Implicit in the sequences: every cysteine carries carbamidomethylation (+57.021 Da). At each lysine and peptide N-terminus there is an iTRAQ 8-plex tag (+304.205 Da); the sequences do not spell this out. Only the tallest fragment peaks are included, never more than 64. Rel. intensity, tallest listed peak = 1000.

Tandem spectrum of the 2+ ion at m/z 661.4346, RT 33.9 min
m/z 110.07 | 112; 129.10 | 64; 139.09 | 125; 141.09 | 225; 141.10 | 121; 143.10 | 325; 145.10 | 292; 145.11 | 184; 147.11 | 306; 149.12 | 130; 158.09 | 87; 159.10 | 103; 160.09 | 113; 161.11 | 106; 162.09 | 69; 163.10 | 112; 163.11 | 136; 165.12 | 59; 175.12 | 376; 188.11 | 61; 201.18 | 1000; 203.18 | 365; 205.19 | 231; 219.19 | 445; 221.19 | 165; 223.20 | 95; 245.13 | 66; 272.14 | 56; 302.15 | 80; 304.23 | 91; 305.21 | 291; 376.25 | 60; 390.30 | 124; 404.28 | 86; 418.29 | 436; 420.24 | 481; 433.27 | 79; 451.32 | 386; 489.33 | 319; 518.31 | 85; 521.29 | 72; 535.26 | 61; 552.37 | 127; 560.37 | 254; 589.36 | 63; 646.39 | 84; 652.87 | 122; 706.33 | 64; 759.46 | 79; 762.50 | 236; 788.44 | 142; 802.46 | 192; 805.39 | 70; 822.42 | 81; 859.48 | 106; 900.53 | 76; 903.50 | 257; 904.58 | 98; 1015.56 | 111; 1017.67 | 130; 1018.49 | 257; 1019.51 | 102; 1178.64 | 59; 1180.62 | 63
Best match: IAAPLTK
How sure: moderate, 80%
Lower-ranked matches: LAAPLTK - very low, 10%
I/L variants: identical fragment masses.
Neutral mass: 1320.855 Da
Assignments (top candidate):
- 451.32: y1
- 552.37: y2
- 762.50: y4
- 904.58: y6
- 418.29: b1
- 489.33: b2
- 560.37: b3
- 390.30: a1
- 305.21: cleaved tag

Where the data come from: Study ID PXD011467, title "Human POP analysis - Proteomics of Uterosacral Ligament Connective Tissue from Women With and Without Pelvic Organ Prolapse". Organism: Homo sapiens. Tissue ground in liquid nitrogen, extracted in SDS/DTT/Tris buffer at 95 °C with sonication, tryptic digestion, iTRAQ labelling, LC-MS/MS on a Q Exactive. Protease for the digest: trypsin. Measured on Q Exactive.